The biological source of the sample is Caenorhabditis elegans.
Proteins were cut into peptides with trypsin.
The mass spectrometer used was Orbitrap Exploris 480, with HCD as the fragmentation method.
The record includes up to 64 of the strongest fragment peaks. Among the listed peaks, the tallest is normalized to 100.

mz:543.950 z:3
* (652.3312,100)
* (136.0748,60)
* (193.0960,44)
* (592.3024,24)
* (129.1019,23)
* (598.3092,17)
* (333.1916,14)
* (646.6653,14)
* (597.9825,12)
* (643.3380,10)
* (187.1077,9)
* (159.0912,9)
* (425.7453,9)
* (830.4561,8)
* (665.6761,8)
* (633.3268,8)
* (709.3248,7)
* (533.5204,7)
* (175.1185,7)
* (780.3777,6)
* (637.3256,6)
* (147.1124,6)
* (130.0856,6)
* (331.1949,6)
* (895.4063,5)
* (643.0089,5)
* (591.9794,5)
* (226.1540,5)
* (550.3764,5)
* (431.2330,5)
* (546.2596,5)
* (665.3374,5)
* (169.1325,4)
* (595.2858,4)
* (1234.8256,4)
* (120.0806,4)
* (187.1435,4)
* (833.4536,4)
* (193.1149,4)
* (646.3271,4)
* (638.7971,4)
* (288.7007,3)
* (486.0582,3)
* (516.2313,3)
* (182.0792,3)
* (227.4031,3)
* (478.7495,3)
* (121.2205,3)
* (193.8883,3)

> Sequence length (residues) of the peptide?
Number of residues: 14.

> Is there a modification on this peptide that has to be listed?
No reportable modification.

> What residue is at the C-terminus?
Lysine, K.

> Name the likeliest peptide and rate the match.
KPKPVANDANFDWK
Confidence in the match: high

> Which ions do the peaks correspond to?
129.1019: y1-H2O | 333.1916: y2 | 159.0912: Imm-W | 425.7453: b8^2 | 709.3248: y5 | 780.3777: y6 | 147.1124: y1 | 130.0856: y1-NH3 | 895.4063: y7 | 226.1540: b2 | 550.3764: b5 | 595.2858: y4 | 120.0806: Imm-F | 833.4536: b8-NH3 | 638.7971: y11^2

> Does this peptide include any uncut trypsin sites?
No site was missed.

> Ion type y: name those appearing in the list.
y1, y2, y4, y5, y6, y7 and y11.

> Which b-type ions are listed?
b2, b5 and b8.